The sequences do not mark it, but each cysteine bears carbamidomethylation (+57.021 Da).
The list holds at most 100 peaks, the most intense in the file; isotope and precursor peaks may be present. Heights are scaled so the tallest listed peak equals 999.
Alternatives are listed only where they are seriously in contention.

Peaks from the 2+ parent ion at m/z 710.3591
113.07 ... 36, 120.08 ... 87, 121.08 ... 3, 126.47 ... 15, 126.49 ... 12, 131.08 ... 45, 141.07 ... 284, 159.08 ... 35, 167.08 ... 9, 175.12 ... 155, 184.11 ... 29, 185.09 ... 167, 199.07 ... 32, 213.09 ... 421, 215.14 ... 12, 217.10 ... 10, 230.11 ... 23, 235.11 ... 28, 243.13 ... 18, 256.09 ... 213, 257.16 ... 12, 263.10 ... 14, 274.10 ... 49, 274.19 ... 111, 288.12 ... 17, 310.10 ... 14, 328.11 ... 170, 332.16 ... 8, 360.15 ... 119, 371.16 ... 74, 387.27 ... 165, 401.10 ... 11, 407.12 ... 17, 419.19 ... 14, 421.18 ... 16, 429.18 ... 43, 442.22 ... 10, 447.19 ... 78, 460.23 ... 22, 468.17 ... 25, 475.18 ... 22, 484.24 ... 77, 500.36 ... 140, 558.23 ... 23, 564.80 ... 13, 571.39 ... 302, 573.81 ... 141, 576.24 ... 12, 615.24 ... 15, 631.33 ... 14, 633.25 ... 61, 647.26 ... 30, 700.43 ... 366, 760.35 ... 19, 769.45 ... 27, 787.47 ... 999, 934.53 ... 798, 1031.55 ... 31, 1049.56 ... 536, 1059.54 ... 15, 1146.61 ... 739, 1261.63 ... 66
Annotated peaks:
y(1): 175.12
y(2): 274.19
y(3): 387.27
y(4): 500.36
y(5): 571.39
y(6): 700.43
y(7): 787.47
y(8): 934.53
y(9): 1049.56
y(10): 1146.61
y(10)++: 573.81
y(11): 1261.63
y(11)++: 631.33
b(2): 159.08
b(3): 274.10
b(4): 371.16
b(6): 633.25
y(2)-NH3: 257.16
y(7)-H2O: 769.45
y(9)-H2O: 1031.55
b(2)-H2O: 141.07
b(3)-H2O: 256.09
b(5)-H2O: 468.17
b(6)-H2O: 615.24
a(2): 131.08
internal DP-CO: 185.09
internal DP: 213.09
internal FS: 235.11
internal DF: 263.10
internal SEA: 288.12
internal DPD: 328.11
internal PDF: 360.15
internal PDFS: 447.19
internal DPDF: 475.18
internal PDFSEA: 647.26
Imm-F: 120.08
Imm-F M+1: 121.08
Best match: GTDPDFSEALIVR 99%
Modified residues: none
Explained intensity: 93%
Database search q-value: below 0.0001
Species: Sordaria macrospora
Order not shown by the fragments: G1-T2

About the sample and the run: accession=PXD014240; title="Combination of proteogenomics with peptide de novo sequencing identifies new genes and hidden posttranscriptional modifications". The sample under study is from Sordaria macrospora. Sample details: strain: R19027 (wild type); genotype: wild type; genome: PRJNA391581; material: mycelium; time: 7 days; medium: BMM liquid medium; method: trypsin digestion, pH 8. Peptides were produced with trypsin as the protease.